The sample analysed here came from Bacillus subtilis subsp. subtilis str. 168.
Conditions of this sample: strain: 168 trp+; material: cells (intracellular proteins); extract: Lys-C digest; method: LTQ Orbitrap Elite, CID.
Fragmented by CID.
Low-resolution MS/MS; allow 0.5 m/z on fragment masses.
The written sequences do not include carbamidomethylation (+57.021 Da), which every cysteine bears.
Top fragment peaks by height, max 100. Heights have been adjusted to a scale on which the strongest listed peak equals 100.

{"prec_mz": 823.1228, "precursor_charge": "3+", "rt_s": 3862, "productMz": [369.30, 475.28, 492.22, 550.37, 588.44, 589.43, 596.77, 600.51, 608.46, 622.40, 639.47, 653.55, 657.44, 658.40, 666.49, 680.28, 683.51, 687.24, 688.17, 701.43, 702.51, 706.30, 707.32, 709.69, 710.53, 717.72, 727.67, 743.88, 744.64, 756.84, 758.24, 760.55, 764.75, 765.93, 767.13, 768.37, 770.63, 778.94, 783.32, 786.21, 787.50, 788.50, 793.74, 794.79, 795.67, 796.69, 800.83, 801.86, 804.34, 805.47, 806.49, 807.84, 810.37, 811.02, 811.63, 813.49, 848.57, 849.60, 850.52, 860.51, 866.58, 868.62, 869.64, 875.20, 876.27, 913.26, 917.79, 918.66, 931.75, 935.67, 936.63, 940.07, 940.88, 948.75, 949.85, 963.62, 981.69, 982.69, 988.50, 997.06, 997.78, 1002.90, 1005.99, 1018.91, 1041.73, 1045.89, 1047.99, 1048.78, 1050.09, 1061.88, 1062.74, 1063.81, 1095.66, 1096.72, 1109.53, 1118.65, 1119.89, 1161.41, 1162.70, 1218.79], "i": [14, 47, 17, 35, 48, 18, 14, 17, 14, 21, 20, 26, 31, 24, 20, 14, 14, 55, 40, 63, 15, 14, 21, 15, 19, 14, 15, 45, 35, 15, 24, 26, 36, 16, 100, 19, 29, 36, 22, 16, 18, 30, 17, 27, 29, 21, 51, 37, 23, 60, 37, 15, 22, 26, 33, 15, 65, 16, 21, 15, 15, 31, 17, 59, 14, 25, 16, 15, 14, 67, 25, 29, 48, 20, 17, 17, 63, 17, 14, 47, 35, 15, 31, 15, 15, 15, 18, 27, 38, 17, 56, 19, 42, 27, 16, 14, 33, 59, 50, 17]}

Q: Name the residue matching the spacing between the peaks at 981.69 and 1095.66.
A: The spacing comes out at 113.97. That corresponds to asparagine (N), residue mass 114.04.

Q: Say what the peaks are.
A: 767.13 is b16^2, 935.67 is y8, 848.57 is y7, 981.69 is b11, 701.43 is y6, 1161.41 is b23^2, 875.20 is b18-18^2, 687.24 is y12^2, 800.83 is y14^2, 1162.70 is y10, 940.88 is b19^2, 588.44 is y5, 997.06 is b20^2, 475.28 is y4, 743.88 is y13^2, 1095.66 is b12, 1050.09 is y20^2, 868.62 is b10, 1096.72 is b12 iso1, 1048.78 is y9, 653.55 is b14^2, 936.63 is y8 iso1, 850.52 is b10-18, 710.53 is b15^2, 589.43 is y5 iso1, 869.64 is b10 iso1, 1061.88 is b21^2, 982.69 is b11 iso1, 963.62 is b11-18, 849.60 is y7 iso1, 702.51 is y6 iso1, 683.51 is y6-18, 369.30 is b4

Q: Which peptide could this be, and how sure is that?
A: ASPIGSGQGILNPLNLSFIIEQAK
P(correct): 99%
Next best: -